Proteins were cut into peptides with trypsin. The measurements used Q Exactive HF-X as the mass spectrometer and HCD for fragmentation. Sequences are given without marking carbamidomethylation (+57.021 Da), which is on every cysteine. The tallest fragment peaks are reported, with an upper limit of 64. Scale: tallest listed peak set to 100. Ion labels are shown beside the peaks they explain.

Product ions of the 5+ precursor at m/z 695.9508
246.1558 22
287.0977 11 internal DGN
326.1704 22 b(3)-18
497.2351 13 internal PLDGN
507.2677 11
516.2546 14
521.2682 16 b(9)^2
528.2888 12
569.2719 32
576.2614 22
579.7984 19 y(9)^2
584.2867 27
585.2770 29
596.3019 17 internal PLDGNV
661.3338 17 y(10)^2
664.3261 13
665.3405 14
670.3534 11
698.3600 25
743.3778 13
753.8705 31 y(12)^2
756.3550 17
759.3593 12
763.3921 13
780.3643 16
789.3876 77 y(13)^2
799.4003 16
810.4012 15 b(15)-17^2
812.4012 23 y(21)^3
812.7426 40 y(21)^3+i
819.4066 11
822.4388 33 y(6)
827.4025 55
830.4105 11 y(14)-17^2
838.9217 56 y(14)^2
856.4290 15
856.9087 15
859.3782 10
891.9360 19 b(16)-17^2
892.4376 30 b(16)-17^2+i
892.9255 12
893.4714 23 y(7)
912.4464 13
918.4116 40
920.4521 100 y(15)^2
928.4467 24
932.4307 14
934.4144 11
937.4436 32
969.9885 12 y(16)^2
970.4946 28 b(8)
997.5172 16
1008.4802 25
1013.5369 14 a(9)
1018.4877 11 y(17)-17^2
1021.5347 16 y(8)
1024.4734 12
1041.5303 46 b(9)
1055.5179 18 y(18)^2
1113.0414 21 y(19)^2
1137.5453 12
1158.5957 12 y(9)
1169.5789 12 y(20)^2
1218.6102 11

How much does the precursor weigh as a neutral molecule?
3474.718 Da, which is the difference m/z − 1.00728 multiplied by 5.

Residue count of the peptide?
A total of 30 residues.

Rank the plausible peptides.
1. LTEDLRQNAPLDGNVYVANAYHQAPHHYLR [very high, 99%]

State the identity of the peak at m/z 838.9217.
Ion y(14)^2 is the peak at m/z 838.9217: the last 14 residues (VANAYHQAPHHYLR), charge 2+.